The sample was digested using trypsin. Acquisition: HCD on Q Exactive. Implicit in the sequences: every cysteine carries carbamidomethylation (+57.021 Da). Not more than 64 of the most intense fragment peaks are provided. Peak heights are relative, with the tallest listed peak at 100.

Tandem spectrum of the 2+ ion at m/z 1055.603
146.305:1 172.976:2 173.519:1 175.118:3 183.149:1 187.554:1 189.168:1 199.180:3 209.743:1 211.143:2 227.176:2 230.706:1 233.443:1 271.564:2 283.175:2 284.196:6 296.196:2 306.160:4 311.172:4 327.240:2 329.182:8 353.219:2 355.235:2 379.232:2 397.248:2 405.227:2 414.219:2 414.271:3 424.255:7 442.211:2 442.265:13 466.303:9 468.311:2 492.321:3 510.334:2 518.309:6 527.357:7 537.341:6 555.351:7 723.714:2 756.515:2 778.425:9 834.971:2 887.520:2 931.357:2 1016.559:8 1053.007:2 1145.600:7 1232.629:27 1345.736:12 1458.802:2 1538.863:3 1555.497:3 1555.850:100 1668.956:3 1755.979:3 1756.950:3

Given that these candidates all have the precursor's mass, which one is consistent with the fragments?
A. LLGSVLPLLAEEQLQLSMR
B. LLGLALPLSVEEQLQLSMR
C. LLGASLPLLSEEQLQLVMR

Answer: C (LLGASLPLLSEEQLQLVMR). The b and y ion matches total 4 for A, 6 for B and 20 for C.

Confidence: very strong
Annotated peaks:
* 175.118 = y1
* 183.149 = int(LP-CO)
* 199.180 = a2
* 211.143 = int(LP)
* 227.176 = b2
* 284.196 = b3
* 306.160 = y2
* 327.240 = a4
* 329.182 = int(LGAS)
* 355.235 = b4
* 405.227 = y3
* 414.271 = a5
* 424.255 = b5-H2O
* 442.265 = b5
* 518.309 = y4
* 527.357 = a6
* 537.341 = b6-H2O
* 555.351 = b6
* 778.425 = y13 2+
* 834.971 = y14 2+
* 887.520 = y7
* 1016.559 = y8
* 1145.600 = y9
* 1232.629 = y10
* 1345.736 = y11
* 1458.802 = y12
* 1555.850 = y13
* 1668.956 = y14
* 1755.979 = y15